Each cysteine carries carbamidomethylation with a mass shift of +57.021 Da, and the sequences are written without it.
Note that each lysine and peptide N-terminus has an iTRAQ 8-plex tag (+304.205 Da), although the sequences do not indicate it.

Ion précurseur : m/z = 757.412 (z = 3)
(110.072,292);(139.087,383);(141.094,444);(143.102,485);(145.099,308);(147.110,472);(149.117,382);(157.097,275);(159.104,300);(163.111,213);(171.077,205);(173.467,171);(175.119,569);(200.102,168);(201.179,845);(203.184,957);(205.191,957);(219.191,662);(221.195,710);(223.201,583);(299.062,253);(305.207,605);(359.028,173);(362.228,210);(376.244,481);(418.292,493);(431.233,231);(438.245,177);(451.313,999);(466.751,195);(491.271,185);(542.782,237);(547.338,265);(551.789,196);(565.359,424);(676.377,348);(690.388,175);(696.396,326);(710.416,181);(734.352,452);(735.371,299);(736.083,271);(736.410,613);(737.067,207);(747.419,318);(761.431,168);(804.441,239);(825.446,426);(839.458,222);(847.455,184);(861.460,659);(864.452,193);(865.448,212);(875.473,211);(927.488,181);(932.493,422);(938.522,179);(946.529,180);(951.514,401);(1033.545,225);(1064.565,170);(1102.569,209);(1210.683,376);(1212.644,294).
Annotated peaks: 175.119: y1, 362.228: b1, 696.396: b7-NH3(2+), 734.352: b4, 736.083: parent-CH4SO(3+), 847.455: b5, 927.488: y8-CH4SO
Possible sequences:
1) GQEDLKEQLAM[Oxidation]VER (90%)
PTMs: oxidation on M11
Elemental formula: C82[13C]14H164N26[15N]2O32S
Explained intensity: 10%
Backbone bonds with an ion: 4 of 13
Order not shown by the fragments: Q2-D4, K6-E13
Another precursor seems to contribute: LEEAGGASSVQIEMNK [z=3] - 547.338: b2, 565.359: y2, 676.377: b3, 747.419: b4, 804.441: b5, 825.446: y4, 861.460: b6, 932.493: b7, 938.522: y5

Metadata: The sample under study is from Sus scrofa domesticus. Proteins were digested with trypsin. Setup: Orbitrap Fusion, HCD.